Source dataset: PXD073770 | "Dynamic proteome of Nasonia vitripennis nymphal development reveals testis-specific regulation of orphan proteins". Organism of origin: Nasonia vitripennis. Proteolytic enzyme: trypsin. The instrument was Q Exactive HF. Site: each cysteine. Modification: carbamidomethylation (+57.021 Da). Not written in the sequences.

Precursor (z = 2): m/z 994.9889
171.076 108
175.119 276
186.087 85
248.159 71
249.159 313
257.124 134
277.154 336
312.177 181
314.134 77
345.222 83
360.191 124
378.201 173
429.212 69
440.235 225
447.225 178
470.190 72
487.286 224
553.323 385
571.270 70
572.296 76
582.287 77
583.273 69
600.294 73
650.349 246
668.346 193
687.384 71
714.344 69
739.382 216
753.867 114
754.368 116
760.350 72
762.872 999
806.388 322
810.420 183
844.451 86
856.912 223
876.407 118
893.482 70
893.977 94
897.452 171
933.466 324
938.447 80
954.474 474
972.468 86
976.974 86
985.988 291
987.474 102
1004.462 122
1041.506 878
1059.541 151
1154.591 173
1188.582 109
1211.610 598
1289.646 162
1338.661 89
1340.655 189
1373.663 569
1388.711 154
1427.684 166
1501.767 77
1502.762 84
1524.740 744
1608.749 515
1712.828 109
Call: LYTSPSEGLSGSAADIQHR - 99%
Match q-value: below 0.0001
Peak assignments: y1 175.12 | a2 249.16 | b2 277.15 | y2 312.18 | int PSE 314.13 | b3-H2O 360.19 | b3 378.20 | y3 440.24 | b4-H2O 447.23 | y4 553.32 | int PSEGLS 571.27 | y5 668.35 | y14 2+ 714.34 | y6 739.38 | y15-H2O 2+ 753.87 | y15-H2O 2+ isotope 754.37 | b7-H2O 760.35 | y15 2+ 762.87 | y16 2+ 806.39 | y7 810.42 | y17 2+ 856.91 | y8 897.45 | y18 2+ 938.45 | y9 954.47 | precursor-H2O 2+ 985.99 | y10 1041.51 | y11 1154.59 | y12 1211.61 | y13 1340.66 | y14 1427.68 | y15 1524.74 | y17 1712.83